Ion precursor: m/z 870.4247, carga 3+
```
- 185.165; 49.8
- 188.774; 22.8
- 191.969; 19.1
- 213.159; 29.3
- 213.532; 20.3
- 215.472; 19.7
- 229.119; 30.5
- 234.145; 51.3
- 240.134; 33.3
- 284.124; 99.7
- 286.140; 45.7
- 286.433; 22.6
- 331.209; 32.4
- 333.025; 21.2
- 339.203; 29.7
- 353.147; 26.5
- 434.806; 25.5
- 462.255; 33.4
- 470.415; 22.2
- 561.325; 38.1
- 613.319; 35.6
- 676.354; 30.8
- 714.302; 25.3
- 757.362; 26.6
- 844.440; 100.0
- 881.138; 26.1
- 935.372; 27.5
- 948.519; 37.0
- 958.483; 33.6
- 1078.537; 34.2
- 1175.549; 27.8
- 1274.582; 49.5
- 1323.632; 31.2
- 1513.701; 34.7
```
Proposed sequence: VIGIDDPADSIPAASNDNPADVLDSK
Estimated probability: 90%
Modifications: none; Molecular formula: C110H177N29O44; Theoretical neutral mass: 2608.2504 Da; Matched intensity: 63%; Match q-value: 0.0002; Protein: RNA polymerase sigma factor (CT0278, Q8KFP4); Precursor neutral mass: 2608.252 Da; Order taken from the database: V1-I2, G3-D6, P7-I11, P12-A14, S15-D17, P19-A20, L23-D24, S25-K26
Assigned peaks: [(234.15, "y2"), (462.26, "y4"), (561.33, "y5"), (676.35, "y6"), (844.44, "y8"), (958.48, "y9"), (1274.58, "y12"), (1513.70, "y15"), (757.36, "y15^2"), (213.16, "b2"), (613.32, "b6"), (1078.54, "b11-H2O"), (185.17, "a2"), (229.12, "ID internal"), (240.13, "PAA internal"), (284.12, "DPA internal"), (286.14, "GID internal")]

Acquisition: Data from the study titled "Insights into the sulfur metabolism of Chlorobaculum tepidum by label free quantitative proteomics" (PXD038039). Organism of origin: Chlorobaculum tepidum TLS. The sample: material: extracellular sulfur globules; time: 20 hours post incubation. Digestion: trypsin. Fragment ions were generated by HCD.